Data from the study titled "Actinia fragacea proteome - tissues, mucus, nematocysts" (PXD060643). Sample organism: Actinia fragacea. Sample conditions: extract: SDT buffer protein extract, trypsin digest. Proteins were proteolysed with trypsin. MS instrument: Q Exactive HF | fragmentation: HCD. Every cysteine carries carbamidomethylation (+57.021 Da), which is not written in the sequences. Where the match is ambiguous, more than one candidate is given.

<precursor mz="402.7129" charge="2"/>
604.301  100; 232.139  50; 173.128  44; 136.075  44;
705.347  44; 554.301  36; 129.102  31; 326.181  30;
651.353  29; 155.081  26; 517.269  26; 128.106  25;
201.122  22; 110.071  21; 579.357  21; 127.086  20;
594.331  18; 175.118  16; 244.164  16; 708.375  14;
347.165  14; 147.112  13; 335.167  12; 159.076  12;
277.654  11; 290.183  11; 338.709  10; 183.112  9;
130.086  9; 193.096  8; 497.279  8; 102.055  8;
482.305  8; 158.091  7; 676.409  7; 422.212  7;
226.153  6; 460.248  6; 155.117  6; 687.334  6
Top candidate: VTSGIDGR, probability 0.99
Modified residues: none
Monoisotopic mass: 803.4137 Da
Precursor mass error: -3.1 ppm
Matched intensity: 42%
Bonds covered: 7 of 7
What each peak is:
604.301  100 (y_6); 232.139  50 (y_2); 173.128  44 (a_2); 136.075  44 (?);
705.347  44 (y_7); 554.301  36 (?); 129.102  31 (?); 326.181  30 (?);
651.353  29 (?); 155.081  26 (?); 517.269  26 (y_5); 128.106  25 (?);
201.122  22 (b_2); 110.071  21 (?); 579.357  21 (?); 127.086  20 (?);
594.331  18 (?); 175.118  16 (y_1); 244.164  16 (?); 708.375  14 (?);
347.165  14 (y_3); 147.112  13 (?); 335.167  12 (?); 159.076  12 (?);
277.654  11 (?); 290.183  11 (?); 338.709  10 (?); 183.112  9 (b_2-18);
130.086  9 (?); 193.096  8 (?); 497.279  8 (?); 102.055  8 (?);
482.305  8 (?); 158.091  7 (y_1-17); 676.409  7 (?); 422.212  7 (?);
226.153  6 (?); 460.248  6 (y_4); 155.117  6 (?); 687.334  6 (y_7-18)